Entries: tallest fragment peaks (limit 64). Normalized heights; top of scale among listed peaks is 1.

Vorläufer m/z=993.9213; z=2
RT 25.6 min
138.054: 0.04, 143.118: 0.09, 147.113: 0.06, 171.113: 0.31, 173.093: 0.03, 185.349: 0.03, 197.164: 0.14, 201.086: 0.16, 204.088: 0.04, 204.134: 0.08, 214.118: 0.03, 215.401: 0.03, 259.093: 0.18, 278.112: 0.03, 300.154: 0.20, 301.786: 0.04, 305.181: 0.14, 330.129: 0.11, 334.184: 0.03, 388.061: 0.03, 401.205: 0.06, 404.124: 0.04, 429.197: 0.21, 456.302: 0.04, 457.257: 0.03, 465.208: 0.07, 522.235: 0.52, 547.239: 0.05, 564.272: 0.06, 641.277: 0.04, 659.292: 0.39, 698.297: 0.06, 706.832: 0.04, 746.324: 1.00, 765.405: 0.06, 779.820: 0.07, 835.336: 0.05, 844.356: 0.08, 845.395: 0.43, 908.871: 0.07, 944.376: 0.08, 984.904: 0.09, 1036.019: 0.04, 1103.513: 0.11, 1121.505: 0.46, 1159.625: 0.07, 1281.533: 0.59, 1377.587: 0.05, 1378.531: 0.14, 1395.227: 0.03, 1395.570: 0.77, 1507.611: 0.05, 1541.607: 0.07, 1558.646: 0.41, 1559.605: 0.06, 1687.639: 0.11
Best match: VAEEYNC(+57.02)EFVSHGC(+57.02)TGK
Match probability: 0.99
Modified residues: carbamidomethylation on C7 and carbamidomethylation on C14
Calculated monoisotopic mass: 1985.8248 Da
Explained intensity: 86%
Bond coverage: 15 of 16
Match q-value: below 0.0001
From protein: Argininosuccinate synthase (SMACR_05724, A0A8S9A3T6)
Residues: 110-126
Organism: Sordaria macrospora
Observed mass: 1985.828 Da
Assigned peaks: 746.324 = y7; 1395.570 = y12; 1281.533 = y11; 522.235 = y5; 1121.505 = y10; 845.395 = y8; 1558.646 = y13; 659.292 = y6; 171.113 = b2; 429.197 = b4; 300.154 = b3; 259.093 = EE internal; 201.086 = AE internal; 1378.531 = y12-NH3; 305.181 = y3; 330.129 = AEE internal; 984.904 = prec-H2O(2+); 143.118 = a2; 204.134 = y2; 944.376 = y16(2+); 844.356 = y14(2+); 465.208 = y4; 908.871 = y15(2+); 1541.607 = y13-NH3; 779.820 = y13(2+); 147.113 = y1; 401.205 = a4; 698.297 = y12(2+); 1377.587 = y12-H2O; 835.336 = y14-H2O(2+); 404.124 = NC(+57.02)E internal; 641.277 = y11(2+); 278.112 = YN internal; 173.093 = AE-CO internal

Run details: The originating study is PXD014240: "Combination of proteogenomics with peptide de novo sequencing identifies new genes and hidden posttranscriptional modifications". Sampled organism(s): Sordaria macrospora. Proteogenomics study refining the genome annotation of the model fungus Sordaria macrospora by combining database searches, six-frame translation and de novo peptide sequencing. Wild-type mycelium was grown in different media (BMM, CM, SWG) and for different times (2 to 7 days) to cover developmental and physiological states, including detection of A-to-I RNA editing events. Sample details: strain: R19027 (wild type); genotype: wild type; genome: PRJNA391581; material: mycelium; time: 7 days; medium: BMM liquid medium; method: trypsin digestion, pH 8. The protease here was trypsin.